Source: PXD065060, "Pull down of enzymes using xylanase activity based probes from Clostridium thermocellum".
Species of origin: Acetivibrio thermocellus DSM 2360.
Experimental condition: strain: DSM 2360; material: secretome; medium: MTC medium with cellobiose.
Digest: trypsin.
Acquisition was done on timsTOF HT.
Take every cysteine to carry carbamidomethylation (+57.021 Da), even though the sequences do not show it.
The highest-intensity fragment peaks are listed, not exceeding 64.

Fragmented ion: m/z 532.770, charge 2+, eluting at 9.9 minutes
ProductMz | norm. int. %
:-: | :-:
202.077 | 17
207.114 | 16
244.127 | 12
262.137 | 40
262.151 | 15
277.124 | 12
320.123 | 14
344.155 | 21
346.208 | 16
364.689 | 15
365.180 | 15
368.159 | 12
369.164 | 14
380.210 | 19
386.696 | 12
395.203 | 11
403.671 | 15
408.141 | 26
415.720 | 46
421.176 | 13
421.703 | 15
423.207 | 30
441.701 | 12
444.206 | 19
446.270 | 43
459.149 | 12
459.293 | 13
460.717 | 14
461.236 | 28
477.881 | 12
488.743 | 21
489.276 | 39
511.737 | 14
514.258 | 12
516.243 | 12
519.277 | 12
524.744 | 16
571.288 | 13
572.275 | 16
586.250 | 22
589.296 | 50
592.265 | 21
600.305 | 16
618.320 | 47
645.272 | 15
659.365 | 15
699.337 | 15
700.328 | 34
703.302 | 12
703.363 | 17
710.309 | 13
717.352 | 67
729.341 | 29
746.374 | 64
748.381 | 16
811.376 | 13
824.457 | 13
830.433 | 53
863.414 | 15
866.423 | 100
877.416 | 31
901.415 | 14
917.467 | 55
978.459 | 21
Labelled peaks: 262.137 = y2 +DK | 461.236 = y4 +QA | 589.296 = y5 +Q | 717.352 = y6 +Q | 830.433 = y7 +L | 415.720 = y7(2+) | 917.467 = y8 +S | 244.127 = y2-H2O | 444.206 = y4-NH3 | 571.288 = y5-H2O | 572.275 = y5-NH3 | 699.337 = y6-H2O | 700.328 = y6-NH3 | 901.415 = b8-NH3 | 207.114 = a2
Top candidate: FSLQQQADK
Conf.: 0.99
Modifications: none
Calculated mass: 1063.5298 Da
Intensity explained: 32%
Backbone bonds with an ion: 6 of 8
Taxon: Acetivibrio thermocellus
Measured neutral mass: 1063.525 Da
Order not shown by the fragments: Q6-A7, D8-K9